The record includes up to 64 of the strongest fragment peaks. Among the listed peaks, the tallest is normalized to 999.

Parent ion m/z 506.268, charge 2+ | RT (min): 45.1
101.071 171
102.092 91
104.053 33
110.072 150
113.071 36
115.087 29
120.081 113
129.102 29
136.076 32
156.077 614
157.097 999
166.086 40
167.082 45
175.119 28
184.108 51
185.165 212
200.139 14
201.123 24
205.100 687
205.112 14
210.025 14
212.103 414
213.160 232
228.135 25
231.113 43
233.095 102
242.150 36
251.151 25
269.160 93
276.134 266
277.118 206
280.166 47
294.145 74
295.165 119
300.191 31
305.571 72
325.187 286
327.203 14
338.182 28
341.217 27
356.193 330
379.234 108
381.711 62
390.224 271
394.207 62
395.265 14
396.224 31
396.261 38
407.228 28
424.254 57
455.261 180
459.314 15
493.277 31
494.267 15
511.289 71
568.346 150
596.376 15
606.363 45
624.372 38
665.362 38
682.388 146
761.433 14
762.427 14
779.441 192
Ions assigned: 104.053 -> imm(M), 110.072 -> imm(H), 156.077 -> y1, 184.108 -> int. PN-CO, 185.165 -> int. LV-CO, 201.123 -> int. SL, 205.100 -> a2, 212.103 -> int. PN, 213.160 -> int. LV, 228.135 -> y4²⁺, 233.095 -> b2, 251.151 -> y2-H2O, 269.160 -> y2, 300.191 -> int. LVS, 325.187 -> int. PNL, 327.203 -> int. NLV, 338.182 -> y3-H2O, 356.193 -> y3, 381.711 -> y7-NH3²⁺, 390.224 -> y7²⁺, 424.254 -> int. PNLV, 455.261 -> y4, 511.289 -> int. PNLVS, 568.346 -> y5, 624.372 -> int. PNLVSL, 665.362 -> y6-NH3, 682.388 -> y6, 761.433 -> y7-H2O, 779.441 -> y7
ID: TMPNLVSLH
Confidence: 0.99
Close rivals: none
Mods: none | Molecular formula: C44H74N12O13S | Intensity explained: 61% | Bonds covered: 7 of 8 | Measured neutral mass: 1010.521 Da | Cleavage: one end was not made by the enzyme | Order taken from the database: T1-M2

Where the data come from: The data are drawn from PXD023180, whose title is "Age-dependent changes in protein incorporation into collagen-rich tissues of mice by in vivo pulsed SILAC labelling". Organism(s): Mus musculus. Sample conditions: treatment: pulsed SILAC heavy lysine diet. Digestion was done with trypsin. The fragmentation method was HCD.